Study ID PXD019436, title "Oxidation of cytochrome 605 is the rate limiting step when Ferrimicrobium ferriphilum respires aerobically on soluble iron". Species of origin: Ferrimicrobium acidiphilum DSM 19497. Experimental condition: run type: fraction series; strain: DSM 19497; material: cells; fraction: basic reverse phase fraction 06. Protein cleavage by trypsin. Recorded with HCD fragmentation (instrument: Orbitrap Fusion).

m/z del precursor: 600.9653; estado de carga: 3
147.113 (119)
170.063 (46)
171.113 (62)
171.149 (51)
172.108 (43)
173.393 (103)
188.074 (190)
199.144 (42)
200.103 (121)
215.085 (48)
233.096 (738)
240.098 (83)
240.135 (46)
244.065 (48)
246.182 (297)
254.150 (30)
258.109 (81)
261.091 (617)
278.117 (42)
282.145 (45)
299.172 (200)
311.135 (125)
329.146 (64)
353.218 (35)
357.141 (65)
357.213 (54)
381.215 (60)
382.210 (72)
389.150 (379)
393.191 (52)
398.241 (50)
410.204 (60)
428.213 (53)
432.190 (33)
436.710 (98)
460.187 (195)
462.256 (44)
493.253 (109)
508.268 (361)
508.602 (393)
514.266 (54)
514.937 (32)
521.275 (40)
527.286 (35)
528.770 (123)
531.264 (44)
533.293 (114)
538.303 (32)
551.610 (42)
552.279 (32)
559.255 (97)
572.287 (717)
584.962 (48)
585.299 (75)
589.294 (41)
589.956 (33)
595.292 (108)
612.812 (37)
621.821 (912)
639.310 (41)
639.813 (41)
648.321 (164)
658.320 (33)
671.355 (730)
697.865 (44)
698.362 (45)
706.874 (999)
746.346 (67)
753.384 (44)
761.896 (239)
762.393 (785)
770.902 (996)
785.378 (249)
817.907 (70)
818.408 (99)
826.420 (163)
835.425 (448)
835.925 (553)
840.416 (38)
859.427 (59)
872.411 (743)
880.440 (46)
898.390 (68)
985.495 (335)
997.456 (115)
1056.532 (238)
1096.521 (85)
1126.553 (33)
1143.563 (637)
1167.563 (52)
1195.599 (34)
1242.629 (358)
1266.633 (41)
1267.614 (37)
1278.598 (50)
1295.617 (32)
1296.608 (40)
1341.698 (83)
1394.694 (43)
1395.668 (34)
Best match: MEQAVVSAISHDASEVK (confidence 99%)
Calculated monoisotopic mass: 1799.8724 Da; Intensity explained: 81%; Cleavages seen: 15 of 16; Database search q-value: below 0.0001; Species: Ferrimicrobium acidiphilum; Measured neutral mass: 1799.874 Da
Peak annotations: 147.113 (y1) | 246.182 (y2) | 462.256 (y4) | 533.293 (y5) | 648.321 (y6) | 785.378 (y7) | 393.191 (y7^2) | 872.411 (y8) | 436.710 (y8^2) | 985.495 (y9) | 493.253 (y9^2) | 1056.532 (y10) | 528.770 (y10^2) | 1143.563 (y11) | 572.287 (y11^2) | 1242.629 (y12) | 621.821 (y12^2) | 1341.698 (y13) | 671.355 (y13^2) | 706.874 (y14^2) | 770.902 (y15^2) | 835.425 (y16^2) | 261.091 (b2) | 389.150 (b3) | 460.187 (b4) | 559.255 (b5) | 658.320 (b6) | 357.213 (y3-H2O) | 612.812 (y12-H2O^2) | 697.865 (y14-H2O^2) | 698.362 (y14-NH3^2) | 761.896 (y15-H2O^2) | 762.393 (y15-NH3^2) | 826.420 (y16-H2O^2) | 233.096 (a2) | 432.190 (a4) | 531.264 (a5) | 595.292 (prec-NH3^3) | 171.113 (AV internal) | 171.149 (VV-CO internal) | 172.108 (QA-CO internal) | 199.144 (VV internal) | 200.103 (QA internal) | 240.098 (EQ-H2O internal) | 258.109 (EQ internal) | 299.172 (QAV internal) | 311.135 (EQA-H2O internal) | 329.146 (EQA internal) | 398.241 (QAVV internal) | 428.213 (EQAV internal) | 835.925 (y16^2 M+1)